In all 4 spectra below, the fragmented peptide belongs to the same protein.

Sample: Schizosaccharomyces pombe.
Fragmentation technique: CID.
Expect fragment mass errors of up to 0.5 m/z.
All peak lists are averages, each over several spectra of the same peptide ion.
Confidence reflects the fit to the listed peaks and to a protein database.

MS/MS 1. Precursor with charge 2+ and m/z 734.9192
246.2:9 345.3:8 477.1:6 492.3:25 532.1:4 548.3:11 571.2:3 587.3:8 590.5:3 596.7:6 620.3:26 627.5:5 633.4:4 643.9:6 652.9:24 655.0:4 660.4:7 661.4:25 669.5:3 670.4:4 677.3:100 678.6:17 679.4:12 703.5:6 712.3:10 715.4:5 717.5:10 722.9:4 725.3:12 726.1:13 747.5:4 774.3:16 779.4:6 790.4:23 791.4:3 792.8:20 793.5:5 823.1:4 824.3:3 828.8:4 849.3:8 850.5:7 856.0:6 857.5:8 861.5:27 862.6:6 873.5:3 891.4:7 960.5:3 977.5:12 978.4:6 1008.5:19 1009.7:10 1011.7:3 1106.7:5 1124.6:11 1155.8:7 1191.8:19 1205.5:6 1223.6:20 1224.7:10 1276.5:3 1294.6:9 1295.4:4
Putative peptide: ISLFFALGQFVAR (almost certain)
Assigned peaks: y6 at 677.3; y8 at 861.5; y5 at 620.3; b6-H2O at 661.4; y4 at 492.3; y7 at 790.4; b11 at 1223.6; y9 at 1008.5; y12²⁺ at 678.6; precursor-H2O²⁺ at 726.1; b9 at 977.5; b10 at 1124.6; b11 13C at 1224.7; b12 at 1294.6; y2 at 246.2; b8 at 849.3; y3 at 345.3; y6-NH3 at 660.4; b9 13C at 978.4; y8 13C at 862.6; b10-H2O at 1106.7; b12 13C at 1295.4; b9-NH3 at 960.5; y7 13C at 791.4

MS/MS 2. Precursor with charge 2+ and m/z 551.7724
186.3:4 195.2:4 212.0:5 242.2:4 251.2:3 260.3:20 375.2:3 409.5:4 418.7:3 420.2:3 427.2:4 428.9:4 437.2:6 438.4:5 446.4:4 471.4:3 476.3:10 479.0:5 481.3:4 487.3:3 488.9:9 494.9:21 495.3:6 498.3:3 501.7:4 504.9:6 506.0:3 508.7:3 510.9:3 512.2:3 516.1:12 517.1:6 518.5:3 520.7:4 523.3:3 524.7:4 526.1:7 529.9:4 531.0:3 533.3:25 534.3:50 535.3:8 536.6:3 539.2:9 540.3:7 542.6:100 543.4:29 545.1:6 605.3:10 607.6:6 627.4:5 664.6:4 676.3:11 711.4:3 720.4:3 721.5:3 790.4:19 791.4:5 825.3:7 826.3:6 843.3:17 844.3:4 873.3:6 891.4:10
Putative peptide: NPTNAETDIK (almost certain)
Assigned peaks: precursor-H2O²⁺ at 542.6; y9²⁺ at 494.9; y2 at 260.3; y7 at 790.4; b8 at 843.3; y6 at 676.3; y5 at 605.3; y8 at 891.4; y4 at 476.3; b8-H2O at 825.3; b2 at 212.0; y7 13C at 791.4; b6 at 627.4; b8 13C at 844.3; b4 at 427.2; y2-H2O at 242.2; y3 at 375.2; b5 at 498.3

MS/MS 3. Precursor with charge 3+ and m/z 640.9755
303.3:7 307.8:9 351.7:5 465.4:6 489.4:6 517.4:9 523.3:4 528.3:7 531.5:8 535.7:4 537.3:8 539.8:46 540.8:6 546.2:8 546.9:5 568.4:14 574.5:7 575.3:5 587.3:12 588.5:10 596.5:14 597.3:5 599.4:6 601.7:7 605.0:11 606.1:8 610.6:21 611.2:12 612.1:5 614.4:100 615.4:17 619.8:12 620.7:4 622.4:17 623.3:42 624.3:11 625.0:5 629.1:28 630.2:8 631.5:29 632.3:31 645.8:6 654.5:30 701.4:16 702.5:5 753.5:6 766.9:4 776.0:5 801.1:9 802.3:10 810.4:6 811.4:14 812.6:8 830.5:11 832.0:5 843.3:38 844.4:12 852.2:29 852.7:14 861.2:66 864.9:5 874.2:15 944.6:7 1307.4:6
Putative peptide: SIVADHGYTM(ox)ESPTIQR (almost certain)
Assigned peaks: y5 at 614.4; y15²⁺ at 861.2; y9²⁺ at 539.8; b6 at 623.3; b8 at 843.3; b12²⁺ at 654.5; b11²⁺ at 610.6; y5 13C at 615.4; y6 at 701.4; b16²⁺ at 874.2; y14²⁺ at 811.4; b8 13C at 844.4; y7 at 830.5; b6 13C at 624.3; b15-H2O²⁺ at 801.1; y5²⁺ at 307.8; y4 at 517.4; b10²⁺ at 546.2; b10-H2O²⁺ at 537.3; b9 at 944.6; b14²⁺ at 753.5; y8²⁺ at 489.4; b16-H2O²⁺ at 864.9; y13²⁺ at 776.0; y6 13C at 702.5; y13-H2O²⁺ at 766.9

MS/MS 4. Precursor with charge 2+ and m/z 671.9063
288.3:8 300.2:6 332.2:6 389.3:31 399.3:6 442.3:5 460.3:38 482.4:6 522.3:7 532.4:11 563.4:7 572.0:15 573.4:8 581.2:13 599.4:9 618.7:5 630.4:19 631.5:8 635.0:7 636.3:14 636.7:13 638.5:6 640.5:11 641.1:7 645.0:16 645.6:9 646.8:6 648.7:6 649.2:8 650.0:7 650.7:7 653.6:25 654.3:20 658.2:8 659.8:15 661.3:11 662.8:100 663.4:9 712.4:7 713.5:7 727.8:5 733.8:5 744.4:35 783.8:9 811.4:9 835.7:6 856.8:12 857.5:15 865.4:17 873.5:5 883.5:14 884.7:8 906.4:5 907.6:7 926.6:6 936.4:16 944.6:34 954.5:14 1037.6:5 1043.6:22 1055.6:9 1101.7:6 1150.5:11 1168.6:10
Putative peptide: SLVVSINGLATIR (almost certain)
Assigned peaks: precursor-H2O²⁺ at 662.8; y4 at 460.3; y7 at 744.4; y9 at 944.6; y3 at 389.3; y10 at 1043.6; y6 at 630.4; b9-H2O at 865.4; y8 at 857.5; y11²⁺ at 572.0; b10 at 954.5; b9 at 883.5; b12 at 1168.6; b11 at 1055.6; b6 at 599.4; y2 at 288.3; y6 13C at 631.5; y5 at 573.4; b7 at 713.5; y10²⁺ at 522.3; b4 at 399.3; b3 at 300.2; y4-H2O at 442.3; b11-H2O at 1037.6

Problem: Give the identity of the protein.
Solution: Probable ubiquitin fusion degradation protein C12B10.01c (SPAC12B10.01c, Q10435).